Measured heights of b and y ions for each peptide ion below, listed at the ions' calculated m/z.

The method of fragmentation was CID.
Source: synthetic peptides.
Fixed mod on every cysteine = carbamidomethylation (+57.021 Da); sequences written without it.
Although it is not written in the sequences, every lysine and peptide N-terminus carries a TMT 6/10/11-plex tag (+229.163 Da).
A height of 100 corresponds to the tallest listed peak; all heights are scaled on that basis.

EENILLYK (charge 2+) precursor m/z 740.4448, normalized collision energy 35
359.213	25	b1
376.276	51	y1
488.255	37	b2
539.339	100	y2
602.298	44	b3
652.423	71	y3
715.382	82	b4
765.507	84	y4
828.466	85	b5
878.591	17	y5
941.551	77	b6
992.634	42	y6
1104.614	41	b7
1121.677	34	y7

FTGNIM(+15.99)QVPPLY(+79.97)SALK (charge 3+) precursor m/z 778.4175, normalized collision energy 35
376.276	6	y1
377.239	2	b1
489.360	3	y2
550.801	3	y7(2+)
560.397	1	y3
599.328	100	y8(2+)
647.429	5	y4
648.862	4	y9(2+)
649.351	3	b4
712.891	4	y10(2+)
762.435	6	b5
909.470	1	b6
979.007	1	y15(2+)
1037.529	1	b7
1100.595	1	y7
1136.597	47	b8
1197.648	9	y8

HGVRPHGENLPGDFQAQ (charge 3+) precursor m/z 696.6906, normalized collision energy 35
218.114	5	y2
346.172	2	y3
457.270	6	b6(2+)
493.241	5	y4
550.302	2	b8(2+)
607.323	7	b9(2+)
608.267	2	y5
656.799	2	y12(2+)
663.865	100	b10(2+)
665.289	23	y6
679.420	5	b4
712.391	2	b11(2+)
740.902	3	b12(2+)
762.342	23	y7
798.416	20	b13(2+)
871.950	31	b14(2+)
875.426	2	y8
935.979	83	b15(2+)
971.498	80	b16(2+)

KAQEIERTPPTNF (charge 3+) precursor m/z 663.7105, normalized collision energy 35
280.129	19	y2
294.218	12	b1(2+)
329.736	12	b2(2+)
393.766	37	b3(2+)
458.287	100	b4(2+)
478.230	12	y4
514.829	25	b5(2+)
537.783	6	y9(2+)
575.282	94	y5
579.350	50	b6(2+)
587.428	12	b1
657.401	6	b7(2+)
676.330	6	y6
707.925	50	b8(2+)
832.431	25	y7
855.501	62	b11(2+)
912.523	81	b12(2+)
915.566	37	b4
961.474	19	y8
1074.558	25	y9
1157.693	6	b6
1203.600	12	y10
1402.696	6	y12

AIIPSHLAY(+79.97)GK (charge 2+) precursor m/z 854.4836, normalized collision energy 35
301.207	23	b1
376.276	9	y1
414.291	54	b2
433.297	6	y2
499.257	9	y6(2+)
527.375	71	b3
591.299	7	y8(2+)
624.428	2	b4
638.339	2	b9(2+)
647.842	2	y9(2+)
666.849	2	b10(2+)
676.327	7	y3
704.384	4	y10(2+)
711.460	5	b5
747.364	14	y4
860.448	5	y5
961.603	10	b7
997.507	8	y6
1032.640	6	b8
1084.539	18	y7
1181.592	100	y8
1275.670	5	b9
1294.676	11	y9
1332.691	5	b10
1407.760	6	y10